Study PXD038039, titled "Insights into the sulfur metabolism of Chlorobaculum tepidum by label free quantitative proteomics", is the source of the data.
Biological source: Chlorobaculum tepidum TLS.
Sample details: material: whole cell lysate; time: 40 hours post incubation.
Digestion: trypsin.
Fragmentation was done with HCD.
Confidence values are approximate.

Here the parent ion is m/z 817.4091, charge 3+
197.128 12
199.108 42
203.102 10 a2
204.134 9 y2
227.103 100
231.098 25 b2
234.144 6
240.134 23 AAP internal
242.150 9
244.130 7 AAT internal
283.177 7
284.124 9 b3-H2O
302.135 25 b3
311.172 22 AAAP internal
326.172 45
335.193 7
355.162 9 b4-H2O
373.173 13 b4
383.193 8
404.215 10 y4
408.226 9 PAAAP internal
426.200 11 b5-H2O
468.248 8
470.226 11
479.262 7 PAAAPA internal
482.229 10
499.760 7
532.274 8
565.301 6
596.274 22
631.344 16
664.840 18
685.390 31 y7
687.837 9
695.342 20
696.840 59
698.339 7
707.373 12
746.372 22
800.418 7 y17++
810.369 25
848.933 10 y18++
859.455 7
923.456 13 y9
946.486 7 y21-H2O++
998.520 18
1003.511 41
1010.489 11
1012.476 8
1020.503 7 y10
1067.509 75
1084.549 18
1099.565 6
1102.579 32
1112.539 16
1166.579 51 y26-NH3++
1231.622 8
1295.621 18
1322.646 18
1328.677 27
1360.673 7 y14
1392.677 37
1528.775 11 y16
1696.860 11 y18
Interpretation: TEAAAPAAAPAPAPAATPTDPALAEGK and a sodium ion in place of a proton (+21.982 Da), position not fixed by the fragments
Confidence: 40%